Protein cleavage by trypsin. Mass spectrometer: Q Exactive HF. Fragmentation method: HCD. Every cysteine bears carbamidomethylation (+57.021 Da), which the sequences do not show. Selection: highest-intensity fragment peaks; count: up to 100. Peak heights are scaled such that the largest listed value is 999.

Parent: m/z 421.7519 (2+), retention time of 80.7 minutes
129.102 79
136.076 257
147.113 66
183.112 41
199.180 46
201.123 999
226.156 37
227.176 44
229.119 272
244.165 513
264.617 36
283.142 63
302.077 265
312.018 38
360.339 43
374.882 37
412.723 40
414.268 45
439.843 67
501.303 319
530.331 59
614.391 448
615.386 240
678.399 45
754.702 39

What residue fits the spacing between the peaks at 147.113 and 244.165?
Observed difference: 97.052. Matching residue: proline (P). Residue mass: 97.053.

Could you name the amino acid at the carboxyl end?
Lysine (K)

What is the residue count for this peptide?
8 residues long.

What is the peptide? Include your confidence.
* DLLSGLPK (firm)

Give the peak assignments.
201.123 → a2
244.165 → y2
614.391 → y6
501.303 → y5
229.119 → b2
129.102 → y1-H2O
147.113 → y1
199.180 → LL-CO internal
414.268 → y4
227.176 → LL internal
226.156 → y2-H2O

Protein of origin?
Cell shape-determining protein MreB (mreB, A0A3S6QNM2, Liquorilactobacillus hordei), residues 232 to 239.

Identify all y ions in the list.
y1, y2, y4, y5 and y6.

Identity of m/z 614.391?
m/z 614.391 is labelled y6, which refers to the last 6 residues (LSGLPK), charge 1+.

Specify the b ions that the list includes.
b2.